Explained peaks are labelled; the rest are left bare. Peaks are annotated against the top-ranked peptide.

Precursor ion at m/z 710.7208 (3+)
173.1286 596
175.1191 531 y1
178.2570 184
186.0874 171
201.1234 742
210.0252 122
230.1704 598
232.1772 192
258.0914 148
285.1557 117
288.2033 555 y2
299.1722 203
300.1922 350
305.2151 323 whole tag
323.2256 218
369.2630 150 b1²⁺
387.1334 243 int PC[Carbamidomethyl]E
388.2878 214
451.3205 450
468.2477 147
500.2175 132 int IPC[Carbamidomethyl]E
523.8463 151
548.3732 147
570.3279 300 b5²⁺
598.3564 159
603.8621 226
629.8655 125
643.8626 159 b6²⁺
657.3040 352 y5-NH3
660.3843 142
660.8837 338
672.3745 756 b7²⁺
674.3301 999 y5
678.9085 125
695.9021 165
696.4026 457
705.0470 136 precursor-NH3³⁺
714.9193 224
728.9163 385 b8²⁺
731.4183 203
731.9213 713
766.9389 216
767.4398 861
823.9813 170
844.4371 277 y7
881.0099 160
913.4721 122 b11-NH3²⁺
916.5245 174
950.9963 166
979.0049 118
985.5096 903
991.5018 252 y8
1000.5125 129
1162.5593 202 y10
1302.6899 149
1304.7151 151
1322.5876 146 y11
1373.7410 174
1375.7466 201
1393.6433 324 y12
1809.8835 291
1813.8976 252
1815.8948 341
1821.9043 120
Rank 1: [TMTpro]-K[TMTpro]AC[Carbamidomethyl]GNFGIPC[Carbamidomethyl]ELR (secure, 99%)
PTMs: a TMTpro tag on the N-terminus, a TMTpro tag on K1, carbamidomethylation on C3 and carbamidomethylation on C10
Theoretical neutral mass: 2129.1371 Da
Precursor error: +1.6 ppm
Matched intensity: 34%
Bond coverage: 9 of 12
Species: Mus musculus
Neutral mass: 2129.141 Da
Order not fixed by the main ion series: G4-N5, P9-E11

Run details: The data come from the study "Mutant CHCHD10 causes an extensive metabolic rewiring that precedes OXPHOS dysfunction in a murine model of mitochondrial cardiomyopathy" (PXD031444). The biological source of the sample is Mus musculus. Conditions of this sample: material: heart. Digested with trypsin. Fragment spectra were generated by HCD and measured on Orbitrap Fusion Lumos.